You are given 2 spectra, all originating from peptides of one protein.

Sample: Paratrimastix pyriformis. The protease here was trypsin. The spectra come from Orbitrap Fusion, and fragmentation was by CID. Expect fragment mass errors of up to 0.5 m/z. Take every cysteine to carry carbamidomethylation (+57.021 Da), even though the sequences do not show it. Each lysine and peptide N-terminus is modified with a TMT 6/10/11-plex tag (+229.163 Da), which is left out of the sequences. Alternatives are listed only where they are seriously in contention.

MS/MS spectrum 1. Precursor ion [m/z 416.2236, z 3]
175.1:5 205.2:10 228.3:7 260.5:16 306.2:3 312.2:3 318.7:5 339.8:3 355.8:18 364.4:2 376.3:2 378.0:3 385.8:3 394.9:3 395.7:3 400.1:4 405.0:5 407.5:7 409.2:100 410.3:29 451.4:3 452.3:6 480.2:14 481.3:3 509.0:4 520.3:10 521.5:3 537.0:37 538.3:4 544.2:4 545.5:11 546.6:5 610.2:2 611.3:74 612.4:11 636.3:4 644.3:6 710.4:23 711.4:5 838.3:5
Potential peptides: {"SYMVQPHR": "very high, 99%"}
Assignments:
175.1 → y1
205.2 → y3 2+
312.2 → y2
318.7 → y5 2+
355.8 → b4 2+
409.2 → y3
410.3 → y3 isotope
452.3 → a2
480.2 → b2
481.3 → b2 isotope
520.3 → y4-NH3
521.5 → y4-NH3 isotope
537.0 → b7 2+
611.3 → b3
612.4 → b3 isotope
636.3 → y5
710.4 → b4
711.4 → b4 isotope
838.3 → b5

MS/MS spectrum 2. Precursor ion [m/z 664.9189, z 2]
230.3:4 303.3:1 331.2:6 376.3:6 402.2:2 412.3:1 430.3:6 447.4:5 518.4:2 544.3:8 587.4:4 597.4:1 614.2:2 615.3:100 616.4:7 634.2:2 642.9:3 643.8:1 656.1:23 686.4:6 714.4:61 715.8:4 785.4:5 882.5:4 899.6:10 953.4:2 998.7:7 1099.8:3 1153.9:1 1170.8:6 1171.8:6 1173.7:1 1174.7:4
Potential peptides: {"TVNAVPAAK": "very high, 99%"}
Assignments:
331.2 → b1
376.3 → y1
412.3 → b2-H2O
447.4 → y2
518.4 → y3
544.3 → b3
587.4 → a4
615.3 → y4 or b4
656.1 → precursor-H2O 2+
686.4 → a5
714.4 → y5
785.4 → y6
899.6 → y7
953.4 → b8
998.7 → y8

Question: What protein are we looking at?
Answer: Nodal modulator 3 (PAPYR_3891, A0ABQ8UQM5).

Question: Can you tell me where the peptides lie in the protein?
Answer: SYMVQPHR (279-286), TVNAVPAAK (1017-1025).

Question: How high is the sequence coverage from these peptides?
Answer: Of 1213 residues, they cover 17 (1%).